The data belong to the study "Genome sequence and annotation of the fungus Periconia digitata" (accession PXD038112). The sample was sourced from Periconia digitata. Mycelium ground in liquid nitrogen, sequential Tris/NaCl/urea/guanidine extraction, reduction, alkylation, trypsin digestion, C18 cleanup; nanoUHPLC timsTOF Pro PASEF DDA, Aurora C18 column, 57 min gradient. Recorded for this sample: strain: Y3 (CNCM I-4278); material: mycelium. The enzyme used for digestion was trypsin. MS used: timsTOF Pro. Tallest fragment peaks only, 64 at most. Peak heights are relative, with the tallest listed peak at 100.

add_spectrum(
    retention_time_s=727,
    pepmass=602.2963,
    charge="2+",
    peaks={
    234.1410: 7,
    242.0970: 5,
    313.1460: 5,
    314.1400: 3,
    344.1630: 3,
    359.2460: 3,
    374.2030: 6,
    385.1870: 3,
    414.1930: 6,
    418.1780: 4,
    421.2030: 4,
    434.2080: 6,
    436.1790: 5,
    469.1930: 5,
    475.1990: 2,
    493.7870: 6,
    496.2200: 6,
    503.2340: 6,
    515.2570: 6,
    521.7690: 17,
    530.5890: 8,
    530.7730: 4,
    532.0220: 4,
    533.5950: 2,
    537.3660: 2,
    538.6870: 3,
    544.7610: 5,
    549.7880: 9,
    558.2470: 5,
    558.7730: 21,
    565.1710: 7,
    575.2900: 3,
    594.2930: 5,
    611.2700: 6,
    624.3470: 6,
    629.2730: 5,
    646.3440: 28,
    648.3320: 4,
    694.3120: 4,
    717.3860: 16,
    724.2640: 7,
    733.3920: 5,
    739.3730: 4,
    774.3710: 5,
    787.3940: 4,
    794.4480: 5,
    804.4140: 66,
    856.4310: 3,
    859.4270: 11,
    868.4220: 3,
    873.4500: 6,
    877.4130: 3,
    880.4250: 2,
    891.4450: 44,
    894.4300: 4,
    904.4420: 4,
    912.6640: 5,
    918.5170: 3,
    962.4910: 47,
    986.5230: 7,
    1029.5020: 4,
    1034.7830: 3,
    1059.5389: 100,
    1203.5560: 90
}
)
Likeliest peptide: SGPASSAASDVVR (secure)
Formula: C48H82N16O20
Monoisotopic mass: 1202.5891 Da
Mass error: -9.2 ppm
Cleavages seen: 9 of 12
Neutral mass: 1202.578 Da
Stretches of unproven order: S9-V12
Ion assignments: y11 (1059.54), y8 (804.41), y10 (962.49), y9 (891.45), y6 (646.34), y12^2 (558.77), y11-17^2 (521.77), y7 (717.39), y12-18^2 (549.79), PASSA internal (414.19), y9-18 (873.45), b8-18 (611.27), b6-18 (469.19), b8 (629.27), b7 (558.25), b4 (313.15), y8-17 (787.39), b12 (1029.50)